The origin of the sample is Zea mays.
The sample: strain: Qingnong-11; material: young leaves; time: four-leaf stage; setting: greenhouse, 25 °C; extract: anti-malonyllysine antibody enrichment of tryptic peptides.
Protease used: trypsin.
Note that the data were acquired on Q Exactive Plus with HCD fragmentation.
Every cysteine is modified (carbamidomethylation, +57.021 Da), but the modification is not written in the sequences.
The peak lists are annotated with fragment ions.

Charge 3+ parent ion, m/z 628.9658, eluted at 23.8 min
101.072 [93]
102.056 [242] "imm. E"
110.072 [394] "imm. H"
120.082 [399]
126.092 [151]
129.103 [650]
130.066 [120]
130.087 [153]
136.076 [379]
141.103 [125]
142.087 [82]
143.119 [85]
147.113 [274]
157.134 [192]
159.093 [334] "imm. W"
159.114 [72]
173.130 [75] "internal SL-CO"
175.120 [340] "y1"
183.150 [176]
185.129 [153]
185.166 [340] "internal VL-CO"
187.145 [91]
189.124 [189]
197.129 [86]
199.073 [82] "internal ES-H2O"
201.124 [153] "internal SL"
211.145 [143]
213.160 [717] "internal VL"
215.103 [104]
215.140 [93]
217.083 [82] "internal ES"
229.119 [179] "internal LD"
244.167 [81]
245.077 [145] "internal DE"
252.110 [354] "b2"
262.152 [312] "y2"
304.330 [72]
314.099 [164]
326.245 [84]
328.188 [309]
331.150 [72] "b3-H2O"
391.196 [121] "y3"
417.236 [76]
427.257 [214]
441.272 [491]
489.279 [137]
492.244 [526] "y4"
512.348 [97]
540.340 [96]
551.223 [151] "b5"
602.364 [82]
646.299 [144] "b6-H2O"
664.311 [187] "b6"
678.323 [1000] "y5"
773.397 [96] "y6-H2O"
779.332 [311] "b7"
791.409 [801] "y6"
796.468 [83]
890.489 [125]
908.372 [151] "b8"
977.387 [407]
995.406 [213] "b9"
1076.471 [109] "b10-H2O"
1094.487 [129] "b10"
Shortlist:
* HNPDSLDESVLWTESR 0.99
Molecular formula: C80H121N23O30
Error: +5.6 ppm
Explained intensity: 55%
Bond coverage: 12 of 15
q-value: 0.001
Precursor neutral mass: 1883.876 Da